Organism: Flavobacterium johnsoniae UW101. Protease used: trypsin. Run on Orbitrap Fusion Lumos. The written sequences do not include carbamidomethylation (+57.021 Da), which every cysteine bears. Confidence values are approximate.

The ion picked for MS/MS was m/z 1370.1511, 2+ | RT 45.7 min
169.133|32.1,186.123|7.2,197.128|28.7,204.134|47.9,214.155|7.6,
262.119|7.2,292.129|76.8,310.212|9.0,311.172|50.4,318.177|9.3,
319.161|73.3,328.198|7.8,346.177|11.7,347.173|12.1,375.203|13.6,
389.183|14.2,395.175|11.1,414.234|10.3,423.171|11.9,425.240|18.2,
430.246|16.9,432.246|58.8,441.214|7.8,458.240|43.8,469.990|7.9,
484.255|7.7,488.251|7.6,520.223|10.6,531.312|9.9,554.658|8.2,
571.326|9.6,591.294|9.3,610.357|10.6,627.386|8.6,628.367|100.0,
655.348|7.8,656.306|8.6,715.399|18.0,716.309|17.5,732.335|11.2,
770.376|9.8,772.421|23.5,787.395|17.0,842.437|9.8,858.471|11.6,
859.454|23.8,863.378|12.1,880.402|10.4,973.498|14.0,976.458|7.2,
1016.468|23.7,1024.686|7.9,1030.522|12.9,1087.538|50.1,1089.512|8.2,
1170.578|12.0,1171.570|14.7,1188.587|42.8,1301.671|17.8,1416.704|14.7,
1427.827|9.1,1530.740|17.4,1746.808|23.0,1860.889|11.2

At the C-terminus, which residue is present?
It is lysine (K).

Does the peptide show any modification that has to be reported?
Affirmative: deamidation on N25.

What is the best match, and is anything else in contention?
AGYMPVNFLTDNDITGGNSGSPVLN(deam)GK (very high)

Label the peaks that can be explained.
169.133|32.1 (internal PV-CO),186.123|7.2 (y2-H2O),197.128|28.7 (internal PV),204.134|47.9 (y2),214.155|7.6 (?),
262.119|7.2 (internal NF),292.129|76.8 (b3),310.212|9.0 (internal PVL),311.172|50.4 (internal PVN),318.177|9.3 (?),
319.161|73.3 (y3),328.198|7.8 (?),346.177|11.7 (?),347.173|12.1 (?),375.203|13.6 (internal NFL),
389.183|14.2 (?),395.175|11.1 (a4),414.234|10.3 (y4-H2O),423.171|11.9 (b4),425.240|18.2 (internal PVLN(deam)),
430.246|16.9 (?),432.246|58.8 (y4),441.214|7.8 (?),458.240|43.8 (internal PVNF),469.990|7.9 (?),
484.255|7.7 (?),488.251|7.6 (?),520.223|10.6 (b5),531.312|9.9 (y5),554.658|8.2 (?),
571.326|9.6 (internal PVNFL),591.294|9.3 (?),610.357|10.6 (?),627.386|8.6 (?),628.367|100.0 (y6),
655.348|7.8 (?),656.306|8.6 (?),715.399|18.0 (y7),716.309|17.5 (b7-NH3),732.335|11.2 (?),
770.376|9.8 (?),772.421|23.5 (y8),787.395|17.0 (?),842.437|9.8 (?),858.471|11.6 (?),
859.454|23.8 (y9),863.378|12.1 (b8-NH3),880.402|10.4 (b8),973.498|14.0 (y10),976.458|7.2 (b9-NH3),
1016.468|23.7 (?),1024.686|7.9 (?),1030.522|12.9 (y11),1087.538|50.1 (y12),1089.512|8.2 (?),
1170.578|12.0 (y13-H2O),1171.570|14.7 (y13-NH3),1188.587|42.8 (y13),1301.671|17.8 (y14),1416.704|14.7 (y15),
1427.827|9.1 (?),1530.740|17.4 (y16),1746.808|23.0 (y18),1860.889|11.2 (?)